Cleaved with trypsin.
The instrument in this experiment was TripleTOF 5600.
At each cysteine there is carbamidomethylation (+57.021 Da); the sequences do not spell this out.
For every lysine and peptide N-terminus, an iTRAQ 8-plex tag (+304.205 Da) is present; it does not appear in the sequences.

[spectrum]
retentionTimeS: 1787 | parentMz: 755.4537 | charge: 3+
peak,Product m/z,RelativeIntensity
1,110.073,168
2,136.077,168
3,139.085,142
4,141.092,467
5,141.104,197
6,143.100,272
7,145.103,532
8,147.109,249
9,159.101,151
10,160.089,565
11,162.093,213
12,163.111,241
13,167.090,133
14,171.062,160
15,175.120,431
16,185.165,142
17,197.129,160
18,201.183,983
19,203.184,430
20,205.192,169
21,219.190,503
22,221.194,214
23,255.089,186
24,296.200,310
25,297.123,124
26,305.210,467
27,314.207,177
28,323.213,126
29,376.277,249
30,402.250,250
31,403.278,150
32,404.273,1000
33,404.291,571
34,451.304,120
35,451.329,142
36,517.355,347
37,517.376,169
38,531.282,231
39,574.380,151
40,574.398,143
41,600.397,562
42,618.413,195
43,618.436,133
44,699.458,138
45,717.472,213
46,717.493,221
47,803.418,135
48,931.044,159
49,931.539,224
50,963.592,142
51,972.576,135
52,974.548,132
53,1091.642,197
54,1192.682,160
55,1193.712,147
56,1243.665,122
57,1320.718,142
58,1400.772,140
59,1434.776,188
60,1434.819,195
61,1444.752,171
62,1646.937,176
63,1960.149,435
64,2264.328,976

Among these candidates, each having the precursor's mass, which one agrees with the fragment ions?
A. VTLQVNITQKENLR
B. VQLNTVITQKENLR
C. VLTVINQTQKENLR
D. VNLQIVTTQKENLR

Answer: C
How many b and y ions match? 10 for A, 8 for B, 13 for C and 8 for D.

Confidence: high
Interpreted peaks:
- y1, 175.120
- intact tag, 305.210
- internal LTV, 314.207
- a1, 376.277
- y3, 402.250
- b1, 404.273
- b2, 517.355
- y4, 531.282
- b3-H2O, 600.397
- b3, 618.413
- b4-H2O, 699.458
- b4, 717.472
- y13²⁺, 931.044
- y13²⁺ 13C, 931.539
- y5, 963.592
- y6, 1091.642
- y7, 1192.682
- y8, 1320.718
- y9, 1434.776
- y11, 1646.937
- b12-NH3, 1960.149
- precursor, 2264.328